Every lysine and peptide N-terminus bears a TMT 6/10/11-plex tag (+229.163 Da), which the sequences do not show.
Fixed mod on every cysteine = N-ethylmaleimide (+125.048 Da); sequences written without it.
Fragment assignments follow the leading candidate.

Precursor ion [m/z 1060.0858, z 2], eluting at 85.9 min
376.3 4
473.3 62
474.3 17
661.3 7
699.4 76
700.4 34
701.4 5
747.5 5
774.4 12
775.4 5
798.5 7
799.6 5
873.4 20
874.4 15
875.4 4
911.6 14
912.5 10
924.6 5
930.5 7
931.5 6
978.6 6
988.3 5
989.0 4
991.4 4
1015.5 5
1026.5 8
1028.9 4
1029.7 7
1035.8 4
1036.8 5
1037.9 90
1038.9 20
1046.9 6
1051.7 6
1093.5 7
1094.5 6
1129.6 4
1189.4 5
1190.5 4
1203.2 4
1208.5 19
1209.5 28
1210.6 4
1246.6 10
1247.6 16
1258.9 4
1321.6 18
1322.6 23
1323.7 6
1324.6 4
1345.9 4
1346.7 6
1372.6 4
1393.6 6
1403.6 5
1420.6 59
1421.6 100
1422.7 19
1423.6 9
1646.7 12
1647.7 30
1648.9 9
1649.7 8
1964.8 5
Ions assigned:
| m/z | ion |
|---|---|
| 376.3 | y1 |
| 473.3 | y2 |
| 699.4 | y4 |
| 798.5 | y5 |
| 911.6 | y6 |
| 1026.5 | y7 |
| 1246.6 | y9 |
| 661.3 | b4 |
| 774.4 | b5 |
| 873.4 | b6 |
| 930.5 | b7 |
| 1093.5 | b8 |
| 1208.5 | b9 |
| 1321.6 | b10 |
| 1420.6 | b11 |
| 1646.7 | b13 |
| 1403.6 | b11-NH3 |
| 474.3 | y2 13C |
| 700.4 | y4 13C |
| 775.4 | b5 13C |
| 912.5 | y6 13C |
| 1094.5 | b8 13C |
Candidates:
  GMNT(+27.99)LVGYDLVPEPK (0.85)
Formula: C90[13C]8H157N19[15N]2O28S
Calculated monoisotopic mass: 2118.1437 Da
Mass error: +6.3 ppm
Intensity explained: 45%
Backbone bonds with an ion: 10 of 14
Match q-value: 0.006
Protein match: Cytochrome c oxidase subunit 5A, mitochondrial (Cox5a, P12787)
Protein positions: 69-83
Taxon: Mus musculus
Residues the ladder does not order: G1-T4, P12-E13

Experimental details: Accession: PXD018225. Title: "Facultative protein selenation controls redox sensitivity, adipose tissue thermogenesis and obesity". Material from Mus musculus was analysed. enzyme=trypsin. Instrument: LTQ Orbitrap Velos, CID. Fragment tolerance: 0.5 m/z.